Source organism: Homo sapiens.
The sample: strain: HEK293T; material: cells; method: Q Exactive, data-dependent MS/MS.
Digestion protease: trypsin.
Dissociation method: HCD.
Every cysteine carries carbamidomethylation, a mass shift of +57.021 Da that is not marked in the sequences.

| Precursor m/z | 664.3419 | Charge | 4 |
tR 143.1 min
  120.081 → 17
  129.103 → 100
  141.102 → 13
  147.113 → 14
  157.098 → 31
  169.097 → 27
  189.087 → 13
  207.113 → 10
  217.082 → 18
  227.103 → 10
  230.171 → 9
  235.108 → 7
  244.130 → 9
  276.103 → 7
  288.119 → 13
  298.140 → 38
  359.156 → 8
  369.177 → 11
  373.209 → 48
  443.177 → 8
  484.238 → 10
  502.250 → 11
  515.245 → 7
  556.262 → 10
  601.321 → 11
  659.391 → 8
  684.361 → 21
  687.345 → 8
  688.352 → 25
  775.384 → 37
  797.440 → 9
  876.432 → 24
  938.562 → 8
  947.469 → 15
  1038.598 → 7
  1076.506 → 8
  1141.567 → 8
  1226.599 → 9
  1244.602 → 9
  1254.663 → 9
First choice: GVSEAAVLKPSEELPAEATSSVEPEK (prob. 99%)
Modified residues: none
Calculated mass: 2653.3334 Da
Precursor mass error: +1.9 ppm
Explained intensity: 82%
Measured neutral mass: 2653.338 Da
Residues the ladder does not order: G1-V2, E4-A6, V7-L14, P15-A16, P24-E25
Labelled peaks: 147.113 -> y1+, 373.209 -> y3+, 502.250 -> y4+, 601.321 -> y5+, 688.352 -> y6+, 775.384 -> y7+, 876.432 -> y8+, 947.469 -> y9+, 1076.506 -> y10+, 1244.602 -> y12+, 157.098 -> b2+, 244.130 -> b3+, 515.245 -> b6+, 1141.567 -> b23++, 484.238 -> y4-H2O+, 1226.599 -> y12-H2O+, 129.103 -> a2+, 141.102 -> int. PA-CO, 169.097 -> int. PA, 189.087 -> int. TS, 217.082 -> int. SE, 227.103 -> int. EP, 288.119 -> int. SEA, 298.140 -> int. PAE, 359.156 -> int. SEAA, 369.177 -> int. PAEA, 443.177 -> int. PSEE, 556.262 -> int. PSEEL